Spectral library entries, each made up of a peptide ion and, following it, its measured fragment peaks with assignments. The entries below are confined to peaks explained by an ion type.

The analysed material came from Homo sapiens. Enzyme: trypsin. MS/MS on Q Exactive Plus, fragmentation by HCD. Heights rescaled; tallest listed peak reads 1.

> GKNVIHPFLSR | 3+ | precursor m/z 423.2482
{869.498, 0.10} y7
{756.417, 0.23} y6
{649.382, 0.04} b6
{619.357, 1.00} y5
{602.334, 0.06} y5-NH3
{522.305, 0.36} y4
{399.235, 0.07} b4
{378.712, 0.13} y6^2
{375.236, 0.28} y3
{369.707, 0.06} y6-H2O^2
{358.212, 0.09} y3-NH3
{327.203, 0.07} NVI internal
{310.182, 0.30} y5^2
{262.152, 0.06} y2
{251.151, 0.14} IH internal
{245.128, 0.16} y2-NH3
{235.119, 0.05} HP internal
{223.157, 0.05} IH-CO internal
{214.119, 0.25} NV internal
{186.124, 0.48} b2
{175.119, 0.24} y1
{169.098, 0.13} b2-NH3
{158.093, 0.06} y1-NH3
{120.081, 0.08} Imm-F
Confidence: very strong

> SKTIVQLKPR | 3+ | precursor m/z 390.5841
{740.478, 1.00} y6
{641.411, 0.86} y5
{624.386, 0.22} y5-NH3
{513.352, 0.80} y4
{477.810, 0.21} y8^2
{427.285, 0.14} y7^2
{400.267, 0.40} y3
{370.743, 0.64} y6^2
{341.219, 0.12} IVQ internal
{314.208, 0.12} TIV internal
{312.698, 0.25} y5-NH3^2
{272.172, 0.89} y2
{255.145, 0.22} y2-NH3
{216.134, 0.47} b2
{199.108, 0.19} b2-NH3
{175.119, 0.88} y1
{158.092, 0.12} y1-NH3
Confidence: very strong

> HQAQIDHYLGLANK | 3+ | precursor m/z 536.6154
{830.391, 0.17} b7
{778.446, 0.11} y7
{693.333, 0.43} b6
{615.384, 0.16} y6
{553.773, 0.11} b9^2
{502.301, 0.18} y5
{497.231, 0.31} b8^2
{465.220, 0.16} b4
{415.699, 0.64} b7^2
{332.194, 0.15} y3
{319.151, 0.07} b3-H2O
{266.125, 0.40} b2
{261.156, 0.31} y2
{253.094, 0.07} DH internal
{249.099, 0.22} b2-NH3
{244.129, 0.16} y2-NH3
{200.103, 0.11} QA internal
{147.113, 0.31} y1
{136.076, 0.58} Imm-Y
{130.087, 0.31} y1-NH3
{129.103, 1.00} y1-H2O
Confidence: very strong